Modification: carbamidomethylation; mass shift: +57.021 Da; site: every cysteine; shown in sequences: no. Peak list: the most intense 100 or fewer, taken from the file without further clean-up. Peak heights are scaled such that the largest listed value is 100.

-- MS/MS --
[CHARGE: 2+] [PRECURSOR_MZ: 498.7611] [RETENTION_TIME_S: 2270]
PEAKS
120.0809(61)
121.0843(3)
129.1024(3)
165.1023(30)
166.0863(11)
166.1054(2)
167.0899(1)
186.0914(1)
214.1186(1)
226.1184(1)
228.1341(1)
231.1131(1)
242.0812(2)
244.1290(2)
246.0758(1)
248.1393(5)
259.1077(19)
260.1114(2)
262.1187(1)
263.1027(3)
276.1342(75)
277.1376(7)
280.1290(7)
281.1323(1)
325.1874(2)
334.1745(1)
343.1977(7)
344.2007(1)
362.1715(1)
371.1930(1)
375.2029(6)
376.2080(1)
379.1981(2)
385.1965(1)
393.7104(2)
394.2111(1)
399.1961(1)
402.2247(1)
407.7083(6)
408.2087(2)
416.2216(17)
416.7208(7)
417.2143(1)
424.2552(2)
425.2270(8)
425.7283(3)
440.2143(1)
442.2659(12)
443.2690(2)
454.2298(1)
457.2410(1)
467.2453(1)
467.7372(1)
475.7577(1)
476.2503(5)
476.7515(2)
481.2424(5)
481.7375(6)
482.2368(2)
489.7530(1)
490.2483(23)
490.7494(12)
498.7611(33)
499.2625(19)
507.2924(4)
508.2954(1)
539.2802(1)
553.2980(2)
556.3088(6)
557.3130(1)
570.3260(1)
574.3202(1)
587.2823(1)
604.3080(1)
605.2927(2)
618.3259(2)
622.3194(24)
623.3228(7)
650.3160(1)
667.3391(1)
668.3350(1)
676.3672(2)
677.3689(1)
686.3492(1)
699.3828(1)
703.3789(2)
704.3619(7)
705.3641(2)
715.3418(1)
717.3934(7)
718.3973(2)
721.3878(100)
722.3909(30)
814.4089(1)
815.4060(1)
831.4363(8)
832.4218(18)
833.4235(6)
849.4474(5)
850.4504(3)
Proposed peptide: FQVDKVNF (confidence 0.99)
Elemental formula: C47H69N11O13; Theoretical neutral mass: 995.5076 Da; Bonds covered: 7 of 7; Precursor neutral mass: 995.508 Da; Residues whose order the peaks leave open: none
Identified fragments: imm F (120.0809), imm F iso1 (121.0843), y_1 (166.0863), y_1 iso1 (167.0899), int(VN) (214.1186), int(QV) (228.1341), int(DK) (244.1290), a_2 (248.1393), b_2-NH3 (259.1077), b_2-NH3 iso1 (260.1114), y_2-H2O (262.1187), y_2-NH3 (263.1027), b_2 (276.1342), b_2 iso1 (277.1376), y_2 (280.1290), y_2 iso1 (281.1323), int(VDK) (343.1977), int(VDK) iso1 (344.2007), y_3-NH3 (362.1715), b_3 (375.2029), b_3 iso1 (376.2080), y_3 (379.1981), b_7-NH3^2+ (407.7083), b_7-NH3^2+ iso1 (408.2087), b_7^2+ (416.2216), b_7^2+ iso1 (416.7208), y_7^2+ (425.2270), y_7^2+ iso1 (425.7283), int(VDKV) (442.2659), int(VDKV) iso1 (443.2690), int(DKVN) (457.2410), p-H2O^2+ (489.7530), p-NH3^2+ (490.2483), p-NH3^2+ iso1 (490.7494), p^2+ (498.7611), p^2+ iso1 (499.2625), y_4 (507.2924), y_4 iso1 (508.2954), y_5-H2O (604.3080), y_5-NH3 (605.2927), b_5 (618.3259), y_5 (622.3194), y_5 iso1 (623.3228), b_6-H2O (699.3828), y_6-H2O (703.3789), y_6-NH3 (704.3619), y_6-NH3 iso1 (705.3641), b_6 (717.3934), b_6 iso1 (718.3973), y_6 (721.3878), y_6 iso1 (722.3909), b_7-NH3 (814.4089), b_7-NH3 iso1 (815.4060), b_7 (831.4363), y_7-NH3 (832.4218), y_7-NH3 iso1 (833.4235), y_7 (849.4474), y_7 iso1 (850.4504)

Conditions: Conditions of this sample: run type: standard. Fragmentation technique: HCD. Sample: chemically synthesised peptides.